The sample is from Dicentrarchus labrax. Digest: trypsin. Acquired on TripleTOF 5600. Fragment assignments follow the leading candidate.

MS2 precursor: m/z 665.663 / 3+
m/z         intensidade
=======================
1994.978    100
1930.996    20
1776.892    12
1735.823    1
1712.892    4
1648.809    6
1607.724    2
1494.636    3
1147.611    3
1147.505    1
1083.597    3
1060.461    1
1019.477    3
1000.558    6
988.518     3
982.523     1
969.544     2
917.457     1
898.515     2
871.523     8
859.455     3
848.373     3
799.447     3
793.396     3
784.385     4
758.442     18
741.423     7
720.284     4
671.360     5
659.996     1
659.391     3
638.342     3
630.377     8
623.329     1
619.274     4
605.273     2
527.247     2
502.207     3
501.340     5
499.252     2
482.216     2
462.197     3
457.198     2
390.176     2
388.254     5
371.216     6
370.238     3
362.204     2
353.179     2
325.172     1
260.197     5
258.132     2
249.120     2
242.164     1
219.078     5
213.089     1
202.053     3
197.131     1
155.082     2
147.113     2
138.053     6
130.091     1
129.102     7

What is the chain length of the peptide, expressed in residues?
It has 16 residues.

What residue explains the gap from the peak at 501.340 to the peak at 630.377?
The two peaks differ by 129.037; this matches glutamate (E), residue mass 129.043.

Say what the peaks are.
{"147.113": "y1 +K", "260.197": "y2 +L", "388.254": "y3 +Q", "501.340": "y4 +I", "630.377": "y5 +E", "758.442": "y6 +Q", "871.523": "y7 +L", "1000.558": "y8 +E", "1147.611": "y9 +M(+15.99)", "638.342": "y10++ +K", "1648.809": "y13 +DEE", "1776.892": "y14 +K", "219.078": "b2 +AM(+15.99)", "462.197": "b4 +KD", "720.284": "b6 +EE", "848.373": "b7 +K", "619.274": "b10++ +M(+15.99)EL", "1494.636": "b12 +QE", "1607.724": "b13 +I", "129.102": "y1-H2O", "741.423": "y6-NH3", "371.216": "y6-NH3++", "1083.597": "y9-CH4SO", "1712.892": "y14-CH4SO", "155.082": "b2-CH4SO", "527.247": "b5-CH4SO", "784.385": "b7-CH4SO", "1060.461": "b9-CH4SO", "659.996": "parent-NH3+++", "1994.978": "parent", "499.252": "internal QEIQ"}

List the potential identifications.
AM(+15.99)KDEEKM(+15.99)ELQEIQLK
Confidence in the match: 0.99
Other candidates: none close

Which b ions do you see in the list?
b2, b4, b6, b7, b10, b12 and b13.